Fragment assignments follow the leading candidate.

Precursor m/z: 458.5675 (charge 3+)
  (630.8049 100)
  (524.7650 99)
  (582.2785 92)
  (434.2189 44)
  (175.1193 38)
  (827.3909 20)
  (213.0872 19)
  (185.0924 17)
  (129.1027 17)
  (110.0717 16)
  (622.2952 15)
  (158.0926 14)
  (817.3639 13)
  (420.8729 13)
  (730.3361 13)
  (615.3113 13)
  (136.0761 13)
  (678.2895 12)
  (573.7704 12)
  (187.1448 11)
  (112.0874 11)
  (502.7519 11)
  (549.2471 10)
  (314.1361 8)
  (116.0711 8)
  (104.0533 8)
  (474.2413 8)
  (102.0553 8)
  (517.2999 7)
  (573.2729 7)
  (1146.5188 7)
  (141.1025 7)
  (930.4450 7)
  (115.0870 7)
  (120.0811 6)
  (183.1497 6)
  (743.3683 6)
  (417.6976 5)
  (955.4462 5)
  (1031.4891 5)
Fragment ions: 102.06 = immonium E, 104.05 = immonium M, 112.09 = immonium R-17, 158.09 = y_1-17, 175.12 = y_1, 183.15 = a_2, 185.09 = int PD-28, 213.09 = int PD, 314.14 = int PDT, 417.70 = y_6(2+), 420.87 = y_10(3+), 434.22 = y_3, 474.24 = y_7(2+), 524.77 = y_8(2+), 549.25 = y_4, 573.27 = y_9-18(2+), 573.77 = y_9-17(2+), 582.28 = y_9(2+), 622.30 = y_10-17(2+), 630.80 = y_10(2+), 678.29 = y_5, 817.36 = y_6-17, 930.45 = y_7-17, 1031.49 = y_8-17, 1146.52 = y_9-17
Candidate: IPDTLREDQMR (99%)
Mods: none
Mass error: +2.7 ppm
Matched intensity: 78%
Bond coverage: 9 of 10
Species: Homo sapiens
Neutral mass: 1372.681 Da
Order not shown by the fragments: Q9-M10

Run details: Sample: Homo sapiens. Sample conditions: strain: EBV-transformed B-lymphoblastoid cell line; material: cells; medium: RPMI with 10% fetal calf serum; extract: HLA-DQ bound peptides, anti-DQ affinity purification and acid elution; method: nano-LC C18, Q Exactive data-dependent acquisition, positive mode. Fragmentation technique: HCD.